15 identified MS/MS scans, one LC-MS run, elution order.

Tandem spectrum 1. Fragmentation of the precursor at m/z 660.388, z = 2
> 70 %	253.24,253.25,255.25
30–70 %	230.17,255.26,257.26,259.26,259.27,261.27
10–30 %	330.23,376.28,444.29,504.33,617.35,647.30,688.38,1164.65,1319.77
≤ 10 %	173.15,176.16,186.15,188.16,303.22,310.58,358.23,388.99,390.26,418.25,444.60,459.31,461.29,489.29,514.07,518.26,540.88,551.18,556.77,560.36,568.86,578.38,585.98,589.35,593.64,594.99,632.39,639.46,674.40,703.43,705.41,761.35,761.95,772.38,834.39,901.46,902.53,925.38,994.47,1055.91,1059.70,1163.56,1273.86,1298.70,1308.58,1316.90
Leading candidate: (tmt)-TSAQAQQK(tmt) (0.90)
Marked peaks:
y1: 376.28
y2: 504.33
y3: 632.39
y4: 703.43
y6: 902.53
b2: 418.25
b3: 489.29
b4: 617.35
b5: 688.38
a1: 303.22
a2: 390.26
a3: 461.29
a4: 589.35
precursor: 1319.77
whole tag: 230.17

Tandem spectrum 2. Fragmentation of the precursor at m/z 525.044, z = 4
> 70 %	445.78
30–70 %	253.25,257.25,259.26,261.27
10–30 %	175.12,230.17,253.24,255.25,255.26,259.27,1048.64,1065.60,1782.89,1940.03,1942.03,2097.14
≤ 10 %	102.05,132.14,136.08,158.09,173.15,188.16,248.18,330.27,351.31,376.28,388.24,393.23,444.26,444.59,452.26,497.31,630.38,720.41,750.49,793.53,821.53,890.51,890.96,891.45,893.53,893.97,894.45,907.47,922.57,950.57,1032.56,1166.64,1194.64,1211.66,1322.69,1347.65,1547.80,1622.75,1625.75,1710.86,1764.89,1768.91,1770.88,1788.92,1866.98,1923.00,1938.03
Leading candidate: (tmt)-YK(tmt)AEDEQQK(tmt)DR (0.90)
Marked peaks:
y1: 175.12
y4^2: 388.24
y5^2: 452.26
y6: 1032.56
b1: 393.23
b2: 750.49
b3: 821.53
b4: 950.57
b5: 1065.60
b6: 1194.64
b7: 1322.69
y1-17: 158.09
y3-17: 630.38
a3: 793.53
a4: 922.57
a6: 1166.64
precursor: 2097.14
imm E: 102.05
imm Y: 136.08
whole tag: 230.17

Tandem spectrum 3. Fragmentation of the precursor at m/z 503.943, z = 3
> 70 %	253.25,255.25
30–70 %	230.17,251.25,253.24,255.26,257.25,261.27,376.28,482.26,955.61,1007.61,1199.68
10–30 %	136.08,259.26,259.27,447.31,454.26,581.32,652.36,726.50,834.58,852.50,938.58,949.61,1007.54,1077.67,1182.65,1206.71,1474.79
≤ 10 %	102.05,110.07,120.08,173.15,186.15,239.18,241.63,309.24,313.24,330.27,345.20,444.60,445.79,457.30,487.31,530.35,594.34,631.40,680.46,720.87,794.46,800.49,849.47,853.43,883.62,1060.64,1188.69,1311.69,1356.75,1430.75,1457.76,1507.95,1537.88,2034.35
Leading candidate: (tmt)-DHVAYTM(ox)AK(tmt) (0.90)
Marked peaks:
y1: 376.28
y2: 447.31
y3: 594.34
b1: 345.20
b2: 482.26
b2^2: 241.63
b3: 581.32
b4: 652.36
y3-64: 530.35
y4-64: 631.40
y5-64: 794.46
a2: 454.26
imm H: 110.07
imm Y: 136.08
whole tag: 230.17

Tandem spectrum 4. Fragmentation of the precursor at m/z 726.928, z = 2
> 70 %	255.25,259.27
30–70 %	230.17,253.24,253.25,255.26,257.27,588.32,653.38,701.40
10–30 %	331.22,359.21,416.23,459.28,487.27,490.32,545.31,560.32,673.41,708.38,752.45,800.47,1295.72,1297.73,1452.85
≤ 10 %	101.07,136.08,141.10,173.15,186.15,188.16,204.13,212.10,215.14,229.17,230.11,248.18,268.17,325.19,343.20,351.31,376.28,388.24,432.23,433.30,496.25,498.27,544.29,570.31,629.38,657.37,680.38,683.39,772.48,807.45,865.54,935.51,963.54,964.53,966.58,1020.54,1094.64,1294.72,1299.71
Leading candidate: (tmt)-EGATLVYGGK(tmt) (0.99)
Marked peaks:
y1: 376.28
y2: 433.30
y3: 490.32
y4: 653.38
y5: 752.45
y6: 865.54
y7: 966.58
y9: 1094.64
b1: 359.21
b2: 416.23
b3: 487.27
b4: 588.32
b5: 701.40
b6: 800.47
b7: 963.54
b4-18: 570.31
b5-18: 683.39
a1: 331.22
a2: 388.24
a3: 459.28
a4: 560.32
a5: 673.41
a6: 772.48
precursor: 1452.85
GAT-18 internal: 212.10
GAT internal: 230.11
GATL internal: 343.20
imm Y: 136.08
whole tag: 230.17

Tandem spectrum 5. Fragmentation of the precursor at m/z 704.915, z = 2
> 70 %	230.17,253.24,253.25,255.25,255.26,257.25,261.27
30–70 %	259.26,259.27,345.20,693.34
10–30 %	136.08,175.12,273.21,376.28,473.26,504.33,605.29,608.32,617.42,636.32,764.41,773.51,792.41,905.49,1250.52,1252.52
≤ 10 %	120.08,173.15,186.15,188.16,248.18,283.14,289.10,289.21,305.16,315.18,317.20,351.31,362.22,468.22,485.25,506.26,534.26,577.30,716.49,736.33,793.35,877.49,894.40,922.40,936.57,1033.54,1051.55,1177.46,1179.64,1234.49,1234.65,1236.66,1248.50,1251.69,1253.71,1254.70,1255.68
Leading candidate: (tmt)-DQYGVLQK(tmt) (0.99)
Marked peaks:
y1: 376.28
y2: 504.33
y3: 617.42
y4: 716.49
y5: 773.51
y6: 936.57
b1: 345.20
b2: 473.26
b3: 636.32
b4: 693.34
b5: 792.41
b6: 905.49
a1: 317.20
a3: 608.32
a5: 764.41
a6: 877.49
imm Y: 136.08
whole tag: 230.17

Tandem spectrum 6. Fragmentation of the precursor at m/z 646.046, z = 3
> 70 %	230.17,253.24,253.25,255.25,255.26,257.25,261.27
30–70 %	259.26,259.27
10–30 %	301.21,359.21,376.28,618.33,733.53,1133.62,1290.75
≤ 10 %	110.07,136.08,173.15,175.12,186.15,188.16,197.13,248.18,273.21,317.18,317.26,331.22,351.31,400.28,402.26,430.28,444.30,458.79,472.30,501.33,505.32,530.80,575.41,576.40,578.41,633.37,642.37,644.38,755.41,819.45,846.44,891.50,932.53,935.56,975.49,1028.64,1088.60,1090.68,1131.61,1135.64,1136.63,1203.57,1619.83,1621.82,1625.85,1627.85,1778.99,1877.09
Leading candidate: (tmt)-ATTDLDELDK(tmt)K(tmt) (0.90)
Marked peaks:
y1: 376.28
y2: 733.53
y5: 1090.68
b1: 301.21
b2: 402.26
b4: 618.33
b6: 846.44
b7: 975.49
a1: 273.21
whole tag: 230.17

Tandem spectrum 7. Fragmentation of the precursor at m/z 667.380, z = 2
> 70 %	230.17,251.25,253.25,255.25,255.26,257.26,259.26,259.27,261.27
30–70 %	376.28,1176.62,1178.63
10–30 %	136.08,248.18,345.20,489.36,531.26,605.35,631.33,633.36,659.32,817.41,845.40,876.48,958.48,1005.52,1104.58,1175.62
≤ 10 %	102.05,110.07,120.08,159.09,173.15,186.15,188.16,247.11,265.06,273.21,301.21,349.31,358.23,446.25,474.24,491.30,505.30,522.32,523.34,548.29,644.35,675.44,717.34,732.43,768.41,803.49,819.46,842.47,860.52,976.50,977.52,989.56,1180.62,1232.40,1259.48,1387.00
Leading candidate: (tmt)-DEGQWLK(tmt) (0.90)
Marked peaks:
y1: 376.28
y2: 489.36
y3: 675.44
y4: 803.49
y5: 860.52
y6: 989.56
b1: 345.20
b2: 474.24
b3: 531.26
b4: 659.32
b5: 845.40
b6: 958.48
a2: 446.25
a4: 631.33
a5: 817.41
imm E: 102.05
imm W: 159.09
whole tag: 230.17
Looks chimeric with: (tmt)-QFQVSGEVQYNDK(tmt)/3 at m/z 667.36, with y2 491.30, b2 505.30, y3 605.35, b3 633.36, y4 768.41, b5 819.46, b6 876.48, b7 1005.52, b8 1104.58

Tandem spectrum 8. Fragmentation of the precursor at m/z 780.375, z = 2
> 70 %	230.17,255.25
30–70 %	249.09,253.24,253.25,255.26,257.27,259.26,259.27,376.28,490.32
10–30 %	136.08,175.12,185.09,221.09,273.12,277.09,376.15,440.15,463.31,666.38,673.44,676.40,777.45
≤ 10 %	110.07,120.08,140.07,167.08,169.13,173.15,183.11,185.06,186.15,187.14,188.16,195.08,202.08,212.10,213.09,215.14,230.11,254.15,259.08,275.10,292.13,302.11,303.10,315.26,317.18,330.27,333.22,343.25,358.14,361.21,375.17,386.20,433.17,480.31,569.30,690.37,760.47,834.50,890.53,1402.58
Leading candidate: (tmt)-MVTETFNSMDR (0.90)
Marked peaks:
y1: 175.12
b1: 361.21
b4: 690.37
y2-17: 273.12
a1: 333.22
imm F: 120.08
whole tag: 230.17

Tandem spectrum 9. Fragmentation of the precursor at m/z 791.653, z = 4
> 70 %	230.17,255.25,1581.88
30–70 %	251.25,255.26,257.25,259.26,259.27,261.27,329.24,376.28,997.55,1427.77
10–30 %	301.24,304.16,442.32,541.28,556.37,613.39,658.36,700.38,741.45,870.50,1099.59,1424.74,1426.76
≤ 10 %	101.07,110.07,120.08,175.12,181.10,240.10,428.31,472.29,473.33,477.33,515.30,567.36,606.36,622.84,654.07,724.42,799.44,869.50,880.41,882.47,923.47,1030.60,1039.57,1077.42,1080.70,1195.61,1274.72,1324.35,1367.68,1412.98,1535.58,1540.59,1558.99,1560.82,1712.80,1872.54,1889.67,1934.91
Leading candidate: (tmt)-VINGQQQTIDSSSSNYNTPTVNNPSLR (0.90)
Marked peaks:
y1: 175.12
y4: 472.29
y6: 700.38
y7: 799.44
b1: 329.24
b2: 442.32
b3: 556.37
b4: 613.39
b5: 741.45
b6: 869.50
y8-18: 882.47
y10-17^2: 541.28
y11-17: 1195.61
b5-17: 724.42
b16-17: 1934.91
a1: 301.24
imm Q: 101.07
whole tag: 230.17

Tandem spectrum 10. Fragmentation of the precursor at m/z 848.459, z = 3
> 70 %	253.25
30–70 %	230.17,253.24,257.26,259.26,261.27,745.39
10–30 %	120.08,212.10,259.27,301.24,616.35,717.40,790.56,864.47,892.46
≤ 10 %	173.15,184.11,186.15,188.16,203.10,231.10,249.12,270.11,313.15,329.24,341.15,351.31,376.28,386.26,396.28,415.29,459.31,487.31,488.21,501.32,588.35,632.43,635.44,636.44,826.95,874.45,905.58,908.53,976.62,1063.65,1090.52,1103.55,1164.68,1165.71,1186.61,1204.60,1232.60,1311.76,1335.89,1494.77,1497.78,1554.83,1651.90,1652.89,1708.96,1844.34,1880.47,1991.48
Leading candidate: (tmt)-VGTEEFPNEFTSADGK(tmt)K(tmt) (0.99)
Marked peaks:
y1: 376.28
y3: 790.56
y4: 905.58
y5: 976.62
y6: 1063.65
y8: 1311.76
y11: 1651.90
b1: 329.24
b2: 386.26
b3: 487.31
b4: 616.35
b5: 745.39
b6: 892.46
b8: 1103.55
b9: 1232.60
b6-18: 874.45
a1: 301.24
a3: 459.31
a4: 588.35
a5: 717.40
a6: 864.47
PNE internal: 341.15
EFPN internal: 488.21
imm F: 120.08
whole tag: 230.17

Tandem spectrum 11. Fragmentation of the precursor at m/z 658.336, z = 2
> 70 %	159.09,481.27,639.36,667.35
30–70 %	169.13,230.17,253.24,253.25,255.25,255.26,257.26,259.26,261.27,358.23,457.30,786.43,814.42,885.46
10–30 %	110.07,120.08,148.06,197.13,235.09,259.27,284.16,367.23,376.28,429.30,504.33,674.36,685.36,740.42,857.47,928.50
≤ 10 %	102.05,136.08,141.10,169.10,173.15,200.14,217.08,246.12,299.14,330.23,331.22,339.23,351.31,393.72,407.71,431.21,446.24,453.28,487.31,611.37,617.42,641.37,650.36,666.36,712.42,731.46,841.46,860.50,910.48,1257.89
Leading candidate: (tmt)-HNWFAPVSE (0.99)
Marked peaks:
y1: 148.06
y2: 235.09
y4: 431.21
b1: 367.23
b2: 481.27
b3: 667.35
b4: 814.42
b4^2: 407.71
b5: 885.46
y2-18: 217.08
a1: 339.23
a2: 453.28
a3: 639.36
a4: 786.43
a5: 857.47
AP-28 internal: 141.10
AP internal: 169.10
PV-28 internal: 169.13
PV internal: 197.13
PVS internal: 284.16
imm E: 102.05
imm H: 110.07
imm F: 120.08
imm W: 159.09
whole tag: 230.17

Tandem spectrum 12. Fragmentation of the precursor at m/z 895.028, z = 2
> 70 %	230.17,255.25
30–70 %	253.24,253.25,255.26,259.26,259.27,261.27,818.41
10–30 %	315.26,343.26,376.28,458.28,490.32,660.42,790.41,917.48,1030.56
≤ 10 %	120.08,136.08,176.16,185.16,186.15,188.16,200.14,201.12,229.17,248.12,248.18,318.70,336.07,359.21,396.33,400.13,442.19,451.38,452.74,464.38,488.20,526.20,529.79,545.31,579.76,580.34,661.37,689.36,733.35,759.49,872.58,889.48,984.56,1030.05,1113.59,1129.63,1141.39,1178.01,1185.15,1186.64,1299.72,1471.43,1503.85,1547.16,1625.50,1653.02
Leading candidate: (tmt)-IDSGSEVIVGINK(tmt) (0.99)
Marked peaks:
y1: 376.28
y2: 490.32
y4: 660.42
y5: 759.49
y6: 872.58
b1: 343.26
b2: 458.28
b3: 545.31
b5: 689.36
b6: 818.41
b7: 917.48
b8: 1030.56
b9: 1129.63
b10: 1186.64
b11: 1299.72
a1: 315.26
a5: 661.37
a6: 790.41
a7: 889.48
whole tag: 230.17

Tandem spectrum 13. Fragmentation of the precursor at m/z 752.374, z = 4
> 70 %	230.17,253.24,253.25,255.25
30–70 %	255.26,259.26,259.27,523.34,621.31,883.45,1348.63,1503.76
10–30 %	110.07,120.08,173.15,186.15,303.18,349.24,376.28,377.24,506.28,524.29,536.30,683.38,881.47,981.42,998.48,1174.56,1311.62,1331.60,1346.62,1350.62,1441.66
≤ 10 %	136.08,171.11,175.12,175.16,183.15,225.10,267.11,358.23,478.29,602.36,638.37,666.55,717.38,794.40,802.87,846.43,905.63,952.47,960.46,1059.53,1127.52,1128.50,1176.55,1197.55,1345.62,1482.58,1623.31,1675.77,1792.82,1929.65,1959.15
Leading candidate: (tmt)-QMLDENVDHEYAPISGPPTFC(cam)K(tmt) (0.90)
Marked peaks:
y1: 376.28
y2: 536.30
y3: 683.38
y5: 881.47
b1: 358.23
b3: 602.36
b4: 717.38
b5: 846.43
b6: 960.46
b7: 1059.53
b8: 1174.56
b9: 1311.62
imm H: 110.07
imm F: 120.08
imm Y: 136.08
whole tag: 230.17

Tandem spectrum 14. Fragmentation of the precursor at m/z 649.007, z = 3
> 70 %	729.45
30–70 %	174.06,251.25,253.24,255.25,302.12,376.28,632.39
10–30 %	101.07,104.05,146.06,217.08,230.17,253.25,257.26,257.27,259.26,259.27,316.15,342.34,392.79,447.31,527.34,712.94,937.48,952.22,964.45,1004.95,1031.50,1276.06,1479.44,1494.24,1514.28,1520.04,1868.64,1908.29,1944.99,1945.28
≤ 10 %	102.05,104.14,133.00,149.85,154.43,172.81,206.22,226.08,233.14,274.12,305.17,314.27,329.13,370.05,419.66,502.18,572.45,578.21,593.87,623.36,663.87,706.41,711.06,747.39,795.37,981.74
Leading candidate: (ac)-MQMSEVILNQPGQAK(tmt) (0.90)
Marked peaks:
y1: 376.28
y2: 447.31
y4: 632.39
y5: 729.45
b1: 174.06
b2: 302.12
b4-18: 502.18
a1: 146.06
a2: 274.12
precursor: 1944.99
SEV internal: 316.15
imm Q: 101.07
imm E: 102.05
imm M: 104.05
whole tag: 230.17

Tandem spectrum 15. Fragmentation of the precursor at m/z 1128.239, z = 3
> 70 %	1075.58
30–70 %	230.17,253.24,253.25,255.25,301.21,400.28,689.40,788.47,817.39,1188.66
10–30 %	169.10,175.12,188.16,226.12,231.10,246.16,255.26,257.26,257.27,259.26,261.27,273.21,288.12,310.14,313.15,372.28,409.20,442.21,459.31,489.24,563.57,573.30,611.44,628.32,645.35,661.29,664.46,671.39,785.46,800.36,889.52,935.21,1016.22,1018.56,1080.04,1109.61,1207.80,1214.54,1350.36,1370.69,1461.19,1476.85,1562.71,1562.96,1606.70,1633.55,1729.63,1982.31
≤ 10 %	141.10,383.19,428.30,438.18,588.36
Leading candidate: (tmt)-AVSTTVTEGIPAGSFLEYVEAVDGDRENAR (0.90)
Marked peaks:
y1: 175.12
y2: 246.16
y4: 489.24
y5: 645.35
y7: 817.39
y7^2: 409.20
b1: 301.21
b2: 400.28
b4: 588.36
b5: 689.40
b6: 788.47
b7: 889.52
b8: 1018.56
b9: 1075.58
b10: 1188.66
y5-17: 628.32
y7-17: 800.36
y11-17: 1214.54
b5-18: 671.39
a1: 273.21
a2: 372.28
a3: 459.31
PA-28 internal: 141.10
PA internal: 169.10
PAG internal: 226.12
TE internal: 231.10
TEG internal: 288.12
PAGS internal: 313.15
PAGSFL internal: 573.30
whole tag: 230.17

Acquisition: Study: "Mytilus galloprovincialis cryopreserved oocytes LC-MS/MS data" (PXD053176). Sampled organism(s): Mytilus galloprovincialis. Conditions of this sample: material: oocytes; multiplexed conditions: seawater control, DMSO 1.5 M, ethylene glycol 1.5 M, each cryoprotectant with flash freezing or monitored slow freezing; fraction: 4. Proteolysis was carried out with trypsin. Note that the instrument was LTQ Orbitrap Elite.